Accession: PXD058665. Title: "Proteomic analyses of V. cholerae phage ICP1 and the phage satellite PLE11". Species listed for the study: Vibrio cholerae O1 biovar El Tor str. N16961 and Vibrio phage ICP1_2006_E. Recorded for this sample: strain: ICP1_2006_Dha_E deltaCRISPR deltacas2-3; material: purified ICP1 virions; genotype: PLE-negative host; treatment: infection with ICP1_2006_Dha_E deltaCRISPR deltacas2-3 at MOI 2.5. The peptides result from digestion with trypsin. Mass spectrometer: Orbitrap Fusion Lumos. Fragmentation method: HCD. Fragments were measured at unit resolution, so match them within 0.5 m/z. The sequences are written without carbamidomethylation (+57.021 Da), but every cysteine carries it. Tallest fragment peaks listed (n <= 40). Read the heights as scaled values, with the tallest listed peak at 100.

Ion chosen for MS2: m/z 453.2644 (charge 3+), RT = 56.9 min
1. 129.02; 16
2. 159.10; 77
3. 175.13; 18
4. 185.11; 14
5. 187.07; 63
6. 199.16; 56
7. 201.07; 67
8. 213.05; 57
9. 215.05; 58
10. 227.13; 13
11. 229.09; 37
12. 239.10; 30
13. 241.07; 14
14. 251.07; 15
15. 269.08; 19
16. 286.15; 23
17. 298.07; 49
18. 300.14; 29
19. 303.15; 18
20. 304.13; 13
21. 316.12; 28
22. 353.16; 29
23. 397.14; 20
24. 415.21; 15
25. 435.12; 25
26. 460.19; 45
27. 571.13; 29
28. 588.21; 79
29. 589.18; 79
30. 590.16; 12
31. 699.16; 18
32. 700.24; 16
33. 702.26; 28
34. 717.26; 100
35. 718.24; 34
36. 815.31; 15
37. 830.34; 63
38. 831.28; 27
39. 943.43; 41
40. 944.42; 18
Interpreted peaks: 303.15 -> y2, 588.21 -> y5, 717.26 -> y6, 830.34 -> y7, 943.43 -> y8, 229.09 -> b2, 316.12 -> b3, 415.21 -> b4, 129.02 -> y1-H2O, 571.13 -> y5-NH3, 298.07 -> b3-H2O, 397.14 -> b4-H2O, 201.07 -> a2, 718.24 -> y6 isotope, 831.28 -> y7 isotope, 944.42 -> y8 isotope
What it could be:
1. VESVLIEGVERK 99%
Calculated mass: 1356.7613 Da; Mass error: +7.4 ppm; Share of listed intensity explained: 45%; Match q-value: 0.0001; Protein: Conserved structural protein (ORF84, F1D1A6); Residues the ladder does not order: V1-E2, G8-E10, R11-K12